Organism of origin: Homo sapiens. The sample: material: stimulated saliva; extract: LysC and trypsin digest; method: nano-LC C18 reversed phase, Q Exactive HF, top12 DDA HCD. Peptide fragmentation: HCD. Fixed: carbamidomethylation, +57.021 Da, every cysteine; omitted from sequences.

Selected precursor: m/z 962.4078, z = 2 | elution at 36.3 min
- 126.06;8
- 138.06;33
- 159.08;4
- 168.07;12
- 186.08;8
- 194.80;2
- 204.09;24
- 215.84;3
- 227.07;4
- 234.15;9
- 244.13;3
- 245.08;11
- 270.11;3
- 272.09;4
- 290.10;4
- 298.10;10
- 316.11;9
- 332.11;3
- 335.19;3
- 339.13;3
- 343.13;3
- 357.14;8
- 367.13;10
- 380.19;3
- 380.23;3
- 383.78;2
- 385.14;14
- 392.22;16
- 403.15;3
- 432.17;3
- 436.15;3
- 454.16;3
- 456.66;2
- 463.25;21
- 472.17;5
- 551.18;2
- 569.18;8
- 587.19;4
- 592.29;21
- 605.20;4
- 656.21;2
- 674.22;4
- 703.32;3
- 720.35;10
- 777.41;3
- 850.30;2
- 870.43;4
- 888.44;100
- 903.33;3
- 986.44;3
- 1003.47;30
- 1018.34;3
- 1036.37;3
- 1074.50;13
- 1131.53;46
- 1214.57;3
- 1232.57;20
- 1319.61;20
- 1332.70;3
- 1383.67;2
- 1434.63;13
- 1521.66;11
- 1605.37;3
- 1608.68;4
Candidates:
1) EDASSDSTGADPAQEAGTSK - confident, 99%
Modified residues: none
Theoretical neutral mass: 1922.7977 Da
Precursor error: +1.7 ppm
Matched intensity: 72%
Backbone bonds with an ion: 16 of 19
From protein: Extracellular glycoprotein lacritin (LACRT, Q9GZZ8)
Residues whose order the peaks leave open: E1-D2, P12-A13, S19-K20
Assigned peaks:
- 126.06;8 ?
- 138.06;33 ?
- 159.08;4 int. AS
- 168.07;12 ?
- 186.08;8 ?
- 194.80;2 ?
- 204.09;24 ?
- 215.84;3 ?
- 227.07;4 b2-H2O
- 234.15;9 y2
- 244.13;3 ?
- 245.08;11 b2
- 270.11;3 ?
- 272.09;4 int. SSD-H2O
- 290.10;4 int. SSD
- 298.10;10 b3-H2O
- 316.11;9 b3
- 332.11;3 ?
- 335.19;3 y3
- 339.13;3 ?
- 343.13;3 ?
- 357.14;8 ?
- 367.13;10 ?
- 380.19;3 ?
- 380.23;3 ?
- 383.78;2 ?
- 385.14;14 b4-H2O
- 392.22;16 y4
- 403.15;3 b4
- 432.17;3 ?
- 436.15;3 ?
- 454.16;3 ?
- 456.66;2 ?
- 463.25;21 y5
- 472.17;5 b5-H2O
- 551.18;2 ?
- 569.18;8 ?
- 587.19;4 b6-H2O
- 592.29;21 y6
- 605.20;4 b6
- 656.21;2 ?
- 674.22;4 b7-H2O
- 703.32;3 y7-NH3
- 720.35;10 y7
- 777.41;3 ?
- 850.30;2 b9
- 870.43;4 y9-H2O
- 888.44;100 y9
- 903.33;3 b10-H2O
- 986.44;3 y10-NH3
- 1003.47;30 y10
- 1018.34;3 ?
- 1036.37;3 b11
- 1074.50;13 y11
- 1131.53;46 y12
- 1214.57;3 y13-H2O
- 1232.57;20 y13
- 1319.61;20 y14
- 1332.70;3 ?
- 1383.67;2 ?
- 1434.63;13 y15
- 1521.66;11 y16
- 1605.37;3 ?
- 1608.68;4 y17